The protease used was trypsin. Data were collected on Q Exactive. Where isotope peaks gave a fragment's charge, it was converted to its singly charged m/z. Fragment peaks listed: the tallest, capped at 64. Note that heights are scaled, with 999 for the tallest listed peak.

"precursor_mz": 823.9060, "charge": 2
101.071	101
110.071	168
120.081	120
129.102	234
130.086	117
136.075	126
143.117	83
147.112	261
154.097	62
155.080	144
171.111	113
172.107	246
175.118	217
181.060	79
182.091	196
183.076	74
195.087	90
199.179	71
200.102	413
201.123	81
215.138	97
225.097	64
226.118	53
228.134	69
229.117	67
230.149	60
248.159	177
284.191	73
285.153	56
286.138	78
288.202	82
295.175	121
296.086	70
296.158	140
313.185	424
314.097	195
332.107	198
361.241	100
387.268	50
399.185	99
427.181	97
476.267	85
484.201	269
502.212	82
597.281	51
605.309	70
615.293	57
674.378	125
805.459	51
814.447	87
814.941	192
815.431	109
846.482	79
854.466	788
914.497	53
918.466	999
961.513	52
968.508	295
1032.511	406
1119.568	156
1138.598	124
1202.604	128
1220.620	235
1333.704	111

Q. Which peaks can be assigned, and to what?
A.
y(1) +R: 175.12
y(2) +I: 288.20
y(3) +V: 387.27
y(6) +SAE: 674.38
y(8) +PM(ox): 918.47
y(9) +N: 1032.51
y(11) +GL: 1202.60
b(3) +ESD: 332.11
b(5) +LG: 502.21
b(6) +L: 615.29
y(8)-CH4SO: 854.47
y(9)-CH4SO: 968.51
b(3)-H2O: 314.10
b(4)-H2O: 427.18
b(5)-H2O: 484.20
b(6)-H2O: 597.28
internal-GLN: 285.15
internal-DLG: 286.14

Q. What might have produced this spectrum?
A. ESDLGLNPM(ox)SAEVIR (0.99)

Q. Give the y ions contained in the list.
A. y1, y2, y3, y6, y8, y9 and y11.

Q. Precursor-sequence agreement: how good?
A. The error is -0.4 ppm, given a calculated m/z of 823.9063.

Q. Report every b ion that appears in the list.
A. b3, b5 and b6.

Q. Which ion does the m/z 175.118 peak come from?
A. m/z 175.118: y(1), the last residue (R), charge 1+.